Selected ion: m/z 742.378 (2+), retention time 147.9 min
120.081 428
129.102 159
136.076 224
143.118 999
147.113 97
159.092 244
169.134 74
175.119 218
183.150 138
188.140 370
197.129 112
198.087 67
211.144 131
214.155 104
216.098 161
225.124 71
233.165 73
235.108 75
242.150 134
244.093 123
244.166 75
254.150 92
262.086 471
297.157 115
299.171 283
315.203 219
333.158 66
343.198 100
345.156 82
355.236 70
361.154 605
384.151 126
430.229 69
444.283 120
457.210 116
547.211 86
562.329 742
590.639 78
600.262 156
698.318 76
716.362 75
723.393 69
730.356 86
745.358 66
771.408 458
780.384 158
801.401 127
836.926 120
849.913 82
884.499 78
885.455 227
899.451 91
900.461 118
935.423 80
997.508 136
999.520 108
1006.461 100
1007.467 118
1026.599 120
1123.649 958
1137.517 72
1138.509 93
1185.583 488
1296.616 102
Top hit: [Carbamidomethyl]-LQGEDIPLMDPAK, 70%; or none of these, 30%
Assigned peaks:
- 147.113: y1
- 315.203: y3
- 430.229: y4
- 771.408: y7
- 884.499: y8
- 999.520: y9
- 1185.583: y11
- 299.171: b2
- 600.262: b5
- 129.102: y1-H2O
- 1296.616: y12-NH3
- 143.118: a1
- 457.210: int(PLMD)

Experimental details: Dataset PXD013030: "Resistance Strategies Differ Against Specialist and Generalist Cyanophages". Digestion enzyme: trypsin. Which instrument and fragmentation? Q Exactive and HCD.